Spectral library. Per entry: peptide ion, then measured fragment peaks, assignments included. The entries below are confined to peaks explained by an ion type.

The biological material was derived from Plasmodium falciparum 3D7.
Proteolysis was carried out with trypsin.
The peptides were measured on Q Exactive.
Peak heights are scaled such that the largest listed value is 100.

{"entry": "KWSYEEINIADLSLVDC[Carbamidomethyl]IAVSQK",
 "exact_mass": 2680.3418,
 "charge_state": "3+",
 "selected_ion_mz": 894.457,
 "msms": [[200.140,16,"internal-IN-CO"],[216.098,18,"internal-SQ"],[228.134,21,"internal-IN"],[246.127,7,"internal-C[Carbamidomethyl]I-CO"],[257.161,8,"y2-H2O"],[258.145,17,"y2-NH3"],[274.121,7,"internal-C[Carbamidomethyl]I"],[275.171,12,"y2"],[276.065,13,"internal-DC[Carbamidomethyl]"],[298.140,23,"internal-DLS-H2O"],[300.155,15,"internal-IAD"],[316.150,10,"internal-DLS"],[339.166,6,"internal-EIN-H2O"],[345.159,9,"internal-C[Carbamidomethyl]IA"],[357.177,6,"internal-EIN"],[362.203,100,"y3"],[375.133,9,"internal-VDC[Carbamidomethyl]"],[387.187,6,"internal-ADLS"],[389.149,14,"internal-DC[Carbamidomethyl]I"],[414.198,11,"internal-NIAD"],[460.187,20,"internal-DC[Carbamidomethyl]IA"],[461.272,45,"y4"],[509.188,6,"internal-SYEE"],[532.309,40,"y5"],[645.393,10,"y6"],[694.318,11,"b5"],[805.422,22,"y7"],[823.361,33,"b6"],[908.449,6,"a7"],[920.450,65,"y8"],[936.445,34,"b7"],[1019.519,54,"y9"],[1033.463,9,"b8-NH3"],[1050.488,72,"b8"],[1132.605,22,"y10"],[1163.574,36,"b9"],[1219.636,25,"y11"],[1234.612,16,"b10"],[1349.636,46,"b11"],[1447.748,8,"y13"],[1462.722,5,"b12"],[1531.738,18,"b13-H2O"],[1549.755,11,"b13"]]}
Estimated probability: 99%